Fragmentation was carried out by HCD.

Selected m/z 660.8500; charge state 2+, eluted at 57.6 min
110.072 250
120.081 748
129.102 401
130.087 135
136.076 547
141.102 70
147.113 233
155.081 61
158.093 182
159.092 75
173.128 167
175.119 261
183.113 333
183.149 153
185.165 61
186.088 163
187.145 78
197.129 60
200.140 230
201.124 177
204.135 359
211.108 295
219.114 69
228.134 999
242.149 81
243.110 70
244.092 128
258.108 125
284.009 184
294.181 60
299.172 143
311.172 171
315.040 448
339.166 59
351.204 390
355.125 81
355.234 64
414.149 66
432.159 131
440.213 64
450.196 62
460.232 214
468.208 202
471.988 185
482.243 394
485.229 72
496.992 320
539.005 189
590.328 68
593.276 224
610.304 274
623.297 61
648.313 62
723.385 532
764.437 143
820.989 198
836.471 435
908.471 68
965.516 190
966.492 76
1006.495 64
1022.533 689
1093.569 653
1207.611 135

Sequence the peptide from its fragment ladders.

Given a precursor m/z of 660.8500 and a charge of 2+, the neutral mass equals 1319.685 Da.

From the C-terminus, the y series, with water plus one proton (19.018) as its origin:
y1 147.113: +128.095 = K
y2 204.135: +57.022 = G
y3 351.204: +147.069 = F
y4 482.243: +131.039 = M
y5 610.304: +128.061 = Q
y6 723.385: +113.081 = L/I
y7 836.471: +113.086 = L/I
y8 965.516: +129.045 = E
y9 1022.533: +57.017 = G
y10 1093.569: +71.036 = A
y11 1207.611: +114.042 = N
Taking the last y ion from MH+ leaves 113.08 = L/I

Beginning at a proton (1.007), read the b ions from the N-terminus:
b2 228.134: +227.127 = a gap that could be A + R, or L/I + N, or Q + V
b3 299.172: +71.038 = A
b5 485.229: +186.057 = a gap that could be A + D, or E + G

The peptide matched here is LNAGEILQMFGK; its mass is calculated as 1319.691 Da. The ladders do not distinguish L from I.

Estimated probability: 99%
Identified fragments: 120.081 (imm F), 129.102 (y1-H2O), 130.087 (y1-NH3), 147.113 (y1), 158.093 (internal-NA-CO), 186.088 (internal-NA), 200.140 (a2), 204.135 (y2), 211.108 (b2-NH3), 228.134 (b2), 242.149 (internal-LQ), 243.110 (internal-NAG), 258.108 (internal-AGE), 299.172 (b3), 339.166 (b4-NH3), 351.204 (y3), 355.234 (internal-ILQ), 468.208 (b5-NH3), 482.243 (y4), 485.229 (b5), 593.276 (y5-NH3), 610.304 (y5), 723.385 (y6), 836.471 (y7), 965.516 (y8), 1022.533 (y9), 1093.569 (y10), 1207.611 (y11)